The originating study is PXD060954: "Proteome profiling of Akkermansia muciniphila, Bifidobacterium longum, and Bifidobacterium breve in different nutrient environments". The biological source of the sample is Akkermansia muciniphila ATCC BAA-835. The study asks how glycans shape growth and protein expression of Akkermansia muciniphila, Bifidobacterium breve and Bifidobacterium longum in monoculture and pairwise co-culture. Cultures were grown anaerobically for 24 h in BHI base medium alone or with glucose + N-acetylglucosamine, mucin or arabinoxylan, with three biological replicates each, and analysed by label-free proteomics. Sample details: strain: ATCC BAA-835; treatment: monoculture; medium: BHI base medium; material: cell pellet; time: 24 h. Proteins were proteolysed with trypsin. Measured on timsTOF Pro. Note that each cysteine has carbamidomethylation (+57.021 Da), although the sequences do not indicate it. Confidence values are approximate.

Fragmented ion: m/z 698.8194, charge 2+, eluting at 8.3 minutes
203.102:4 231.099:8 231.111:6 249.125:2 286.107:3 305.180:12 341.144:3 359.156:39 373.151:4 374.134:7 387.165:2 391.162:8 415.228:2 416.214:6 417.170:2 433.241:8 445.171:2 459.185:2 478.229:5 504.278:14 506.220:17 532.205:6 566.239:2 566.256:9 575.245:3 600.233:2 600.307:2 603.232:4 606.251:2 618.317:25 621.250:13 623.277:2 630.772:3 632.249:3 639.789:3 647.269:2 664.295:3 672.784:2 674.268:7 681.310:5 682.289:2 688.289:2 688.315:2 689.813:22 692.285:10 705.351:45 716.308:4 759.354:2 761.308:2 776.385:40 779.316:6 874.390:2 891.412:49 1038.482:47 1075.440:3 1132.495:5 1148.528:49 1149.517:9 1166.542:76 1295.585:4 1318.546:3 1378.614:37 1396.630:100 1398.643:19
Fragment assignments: y3 +TGK 305.180 | y4 +Q 433.241 | y5 +A 504.278 | y6 +N 618.317 | y7 +S 705.351 | y8 +A 776.385 | y9 +D 891.412 | y10 +F 1038.482 | y11 +Q 1166.542 | y12 +E 1295.585 | b2 +TE 231.099 | b3 +Q 359.156 | b4 +F 506.220 | b5 +D 621.250 | b6 +A 692.285 | b7 +S 779.316 | y4-18 415.228 | y4-17 416.214 | y6-18 600.307 | y7-17 688.315 | y8-17 759.354 | y9-17 874.390 | y11-18 1148.528 | y11-17 1149.517 | y12-17^2 639.789 | b3-18 341.144 | b5-18 603.232 | b6-18 674.268 | b7-18 761.308 | b10-17 1075.440 | a2 203.102 | a4 478.229 | a6 664.295 | prec-18^2 689.813 | prec 1396.630 | internal QFD 391.162
Interpretation: TEQFDASNAQTGK
Estimated probability: 99%
Next best: none found
Mods: none; Elemental formula: C57H89N17O24; Precursor mass error: -1.7 ppm; Matched intensity: 82%; Backbone bonds with an ion: 10 of 12; Protein match: Outer membrane autotransporter barrel domain protein (Amuc_0687, B2UPY9); Protein positions: 248-260; Measured neutral mass: 1395.624 Da; Order not shown by the fragments: T11-K13